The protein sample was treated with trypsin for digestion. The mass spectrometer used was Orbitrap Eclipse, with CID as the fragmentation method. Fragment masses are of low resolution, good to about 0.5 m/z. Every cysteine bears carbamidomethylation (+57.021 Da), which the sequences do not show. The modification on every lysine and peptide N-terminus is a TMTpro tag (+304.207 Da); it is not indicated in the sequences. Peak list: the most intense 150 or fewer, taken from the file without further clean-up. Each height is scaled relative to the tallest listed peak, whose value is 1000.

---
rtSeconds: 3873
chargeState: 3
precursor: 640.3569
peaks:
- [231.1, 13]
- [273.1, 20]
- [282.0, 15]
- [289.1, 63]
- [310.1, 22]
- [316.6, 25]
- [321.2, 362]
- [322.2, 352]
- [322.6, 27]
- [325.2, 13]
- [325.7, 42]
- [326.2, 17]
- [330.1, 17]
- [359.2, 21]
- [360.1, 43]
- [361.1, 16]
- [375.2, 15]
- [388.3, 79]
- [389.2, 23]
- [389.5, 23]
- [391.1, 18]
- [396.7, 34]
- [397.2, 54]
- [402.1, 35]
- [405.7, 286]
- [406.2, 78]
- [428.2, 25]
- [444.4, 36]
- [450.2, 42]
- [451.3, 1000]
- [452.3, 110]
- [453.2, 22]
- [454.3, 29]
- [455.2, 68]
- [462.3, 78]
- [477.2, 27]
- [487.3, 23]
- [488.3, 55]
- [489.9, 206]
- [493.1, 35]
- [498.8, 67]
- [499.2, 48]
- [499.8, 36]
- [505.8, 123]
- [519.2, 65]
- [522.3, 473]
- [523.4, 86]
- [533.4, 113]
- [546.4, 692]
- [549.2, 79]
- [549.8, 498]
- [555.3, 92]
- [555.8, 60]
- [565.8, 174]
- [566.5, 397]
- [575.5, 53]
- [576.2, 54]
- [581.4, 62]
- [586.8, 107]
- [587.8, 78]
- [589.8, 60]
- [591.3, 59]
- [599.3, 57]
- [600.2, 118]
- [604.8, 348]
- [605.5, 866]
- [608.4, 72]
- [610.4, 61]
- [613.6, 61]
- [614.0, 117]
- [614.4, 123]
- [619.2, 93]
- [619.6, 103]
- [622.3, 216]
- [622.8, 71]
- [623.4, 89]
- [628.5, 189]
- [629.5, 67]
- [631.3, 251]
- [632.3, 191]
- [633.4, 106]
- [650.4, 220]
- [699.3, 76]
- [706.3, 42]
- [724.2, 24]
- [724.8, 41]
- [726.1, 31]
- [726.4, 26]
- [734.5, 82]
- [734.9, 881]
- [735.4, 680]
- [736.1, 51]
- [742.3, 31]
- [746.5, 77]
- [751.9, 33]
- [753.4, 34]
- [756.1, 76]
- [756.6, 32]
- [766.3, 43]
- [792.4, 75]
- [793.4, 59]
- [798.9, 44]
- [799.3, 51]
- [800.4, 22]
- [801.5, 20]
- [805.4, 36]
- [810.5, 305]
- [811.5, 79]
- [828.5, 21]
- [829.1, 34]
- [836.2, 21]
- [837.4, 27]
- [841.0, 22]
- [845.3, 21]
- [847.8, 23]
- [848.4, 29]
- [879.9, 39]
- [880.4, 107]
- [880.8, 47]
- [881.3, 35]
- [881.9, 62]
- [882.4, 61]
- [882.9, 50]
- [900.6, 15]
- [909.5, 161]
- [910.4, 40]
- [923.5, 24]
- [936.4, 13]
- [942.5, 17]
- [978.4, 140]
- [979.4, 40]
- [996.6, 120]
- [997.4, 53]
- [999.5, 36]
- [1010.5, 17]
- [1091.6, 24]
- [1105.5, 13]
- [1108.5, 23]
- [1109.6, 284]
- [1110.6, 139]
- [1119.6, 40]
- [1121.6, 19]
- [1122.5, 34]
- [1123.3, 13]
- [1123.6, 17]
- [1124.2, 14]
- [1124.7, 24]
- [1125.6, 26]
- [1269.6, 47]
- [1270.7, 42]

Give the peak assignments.
y1 +K = 451.3, y2 +A = 522.3, y3 +Q = 650.4, y4 +C = 810.5, y4²⁺ = 405.7, y5 +I = 923.5, y6 +S = 1010.5, y6²⁺ = 505.8, b2 +EV = 533.4, b5 +VGG = 746.5, b6 +Y = 909.5, b7 +S = 996.6, b8 +I = 1109.6, b8²⁺ = 555.3, b9 +C = 1269.6, b11²⁺ +QA = 734.9, y4-H2O = 792.4, b3-H2O = 614.4, b7-H2O²⁺ = 489.9, b8-H2O²⁺ = 546.4, y1 iso1 = 452.3, y2 iso1 = 523.4, y4 iso1 = 811.5, b6 iso1 = 910.4, b7 iso1 = 997.4, b8 iso1 = 1110.6

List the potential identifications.
EVVGGYSICQAK
Confidence: near certain

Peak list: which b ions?
b2, b5, b6, b7, b8, b9 and b11.

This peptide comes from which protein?
PhnB protein (KY5_4845, A0A291QEJ2), residues 75 to 86.

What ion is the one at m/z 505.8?
m/z 505.8: y6²⁺, the last 6 residues (SICQAK), charge 2+.